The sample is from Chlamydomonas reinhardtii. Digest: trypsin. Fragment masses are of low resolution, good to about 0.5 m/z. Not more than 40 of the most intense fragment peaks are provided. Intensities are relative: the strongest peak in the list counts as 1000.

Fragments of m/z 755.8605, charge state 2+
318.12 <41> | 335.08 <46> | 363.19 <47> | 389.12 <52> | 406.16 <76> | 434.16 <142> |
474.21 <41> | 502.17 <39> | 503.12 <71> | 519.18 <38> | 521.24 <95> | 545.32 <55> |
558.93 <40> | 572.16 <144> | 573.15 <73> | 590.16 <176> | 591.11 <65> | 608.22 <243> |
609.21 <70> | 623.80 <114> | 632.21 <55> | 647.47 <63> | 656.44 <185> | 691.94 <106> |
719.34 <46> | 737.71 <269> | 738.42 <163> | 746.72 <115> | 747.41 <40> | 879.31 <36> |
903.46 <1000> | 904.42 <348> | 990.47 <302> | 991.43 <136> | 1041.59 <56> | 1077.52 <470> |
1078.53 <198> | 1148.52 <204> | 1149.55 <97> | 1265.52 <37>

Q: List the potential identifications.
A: GAAYASSPSSSADLAR, near certain

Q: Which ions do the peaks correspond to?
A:
m/z 335.08: a4
m/z 363.19: b4
m/z 406.16: a5
m/z 434.16: b5
m/z 474.21: y4
m/z 503.12: b6-H2O
m/z 521.24: b6
m/z 545.32: y5
m/z 590.16: b7-H2O
m/z 591.11: b7-H2O 13C
m/z 608.22: b7
m/z 609.21: b7 13C
m/z 632.21: y6
m/z 647.47: y13-H2O 2+
m/z 656.44: y13 2+
m/z 691.94: y14 2+
m/z 719.34: y7
m/z 746.72: parent-H2O 2+
m/z 879.31: b10
m/z 903.46: y9
m/z 904.42: y9 13C
m/z 990.47: y10
m/z 991.43: y10 13C
m/z 1077.52: y11
m/z 1078.53: y11 13C
m/z 1148.52: y12
m/z 1149.55: y12 13C
m/z 1265.52: b14